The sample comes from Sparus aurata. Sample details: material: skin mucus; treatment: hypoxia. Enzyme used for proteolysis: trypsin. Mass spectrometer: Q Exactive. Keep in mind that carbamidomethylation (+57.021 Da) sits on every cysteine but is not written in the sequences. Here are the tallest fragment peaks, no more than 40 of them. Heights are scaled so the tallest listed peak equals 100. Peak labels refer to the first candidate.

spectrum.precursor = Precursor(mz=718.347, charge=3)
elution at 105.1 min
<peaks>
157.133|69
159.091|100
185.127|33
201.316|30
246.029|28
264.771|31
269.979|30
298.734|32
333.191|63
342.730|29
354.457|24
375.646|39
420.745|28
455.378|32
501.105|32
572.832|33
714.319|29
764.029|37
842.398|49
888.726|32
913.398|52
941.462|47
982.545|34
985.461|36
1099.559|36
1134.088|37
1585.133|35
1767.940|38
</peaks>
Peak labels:
a2	157.133
W immonium	159.091
b2	185.127
y2	333.191
b8	842.398
y7	913.398
b9	941.462
Rank 1: ALDEAGREVWLSNDTYWK
Probability: 0.90
Not ruled out: none found
Modifications: none
Chemical formula: C97H141N25O31
Theoretical neutral mass: 2152.0225 Da
Share of listed intensity explained: 38%
Backbone bonds with an ion: 5 of 17
Organism: Sparus aurata
Precursor neutral mass: 2152.019 Da
Order taken from the database: A1-L2, D3-E8, W10-L11, S12-Y16, W17-K18